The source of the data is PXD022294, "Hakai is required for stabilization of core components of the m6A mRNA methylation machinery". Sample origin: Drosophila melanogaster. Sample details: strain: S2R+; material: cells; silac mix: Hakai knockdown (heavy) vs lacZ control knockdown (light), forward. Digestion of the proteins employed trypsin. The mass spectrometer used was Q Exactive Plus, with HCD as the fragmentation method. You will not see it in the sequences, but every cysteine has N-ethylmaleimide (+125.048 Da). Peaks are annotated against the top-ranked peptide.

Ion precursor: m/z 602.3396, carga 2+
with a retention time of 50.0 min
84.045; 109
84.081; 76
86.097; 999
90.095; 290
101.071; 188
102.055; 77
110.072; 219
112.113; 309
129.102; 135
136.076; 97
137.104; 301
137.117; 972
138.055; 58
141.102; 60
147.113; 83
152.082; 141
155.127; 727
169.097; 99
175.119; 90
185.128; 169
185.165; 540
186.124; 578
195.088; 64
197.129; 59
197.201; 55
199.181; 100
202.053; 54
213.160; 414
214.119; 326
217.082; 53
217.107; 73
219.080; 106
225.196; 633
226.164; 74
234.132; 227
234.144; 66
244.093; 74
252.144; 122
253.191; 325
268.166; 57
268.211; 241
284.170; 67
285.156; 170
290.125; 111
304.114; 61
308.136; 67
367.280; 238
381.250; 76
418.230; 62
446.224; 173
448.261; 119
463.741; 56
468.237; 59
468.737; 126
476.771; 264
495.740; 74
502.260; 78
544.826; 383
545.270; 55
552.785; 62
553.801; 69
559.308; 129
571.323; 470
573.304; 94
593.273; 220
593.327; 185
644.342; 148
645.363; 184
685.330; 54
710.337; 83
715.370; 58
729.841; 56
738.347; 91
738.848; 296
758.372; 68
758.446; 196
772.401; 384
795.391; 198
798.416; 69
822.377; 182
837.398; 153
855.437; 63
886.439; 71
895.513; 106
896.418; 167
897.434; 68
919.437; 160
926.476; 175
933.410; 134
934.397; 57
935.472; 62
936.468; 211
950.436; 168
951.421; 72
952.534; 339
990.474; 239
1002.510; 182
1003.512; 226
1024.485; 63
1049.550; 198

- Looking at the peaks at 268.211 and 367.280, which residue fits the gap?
  The gap amounts to 99.069; the matching residue is valine (V) at residue mass 99.068.

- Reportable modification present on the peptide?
  Yes, record a heavy SILAC label on K2 and a heavy SILAC label on K10.

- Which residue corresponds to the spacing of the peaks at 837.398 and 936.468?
  The interval measures 99.070 and matches valine (V), residue mass 99.068.

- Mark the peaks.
  86.097 -> L/I immonium, 110.072 -> H immonium, 136.076 -> Y immonium, 137.117 -> y_1-H2O, 155.127 -> y_1, 234.132 -> b_2-H2O, 252.144 -> b_2, 268.211 -> y_2, 367.280 -> y_3, 418.230 -> a_4, 446.224 -> b_4, 448.261 -> y_7^2, 468.737 -> b_8^2, 476.771 -> y_8^2, 544.826 -> y_9^2, 559.308 -> b_5, 837.398 -> b_7, 895.513 -> y_7, 919.437 -> b_8-NH3, 936.468 -> b_8, 952.534 -> y_8, 1049.550 -> b_9

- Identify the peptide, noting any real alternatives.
  DK(+8)GHIYDVLK(+8)
Conf.: 99%

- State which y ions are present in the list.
  y1, y2, y3, y7, y8 and y9.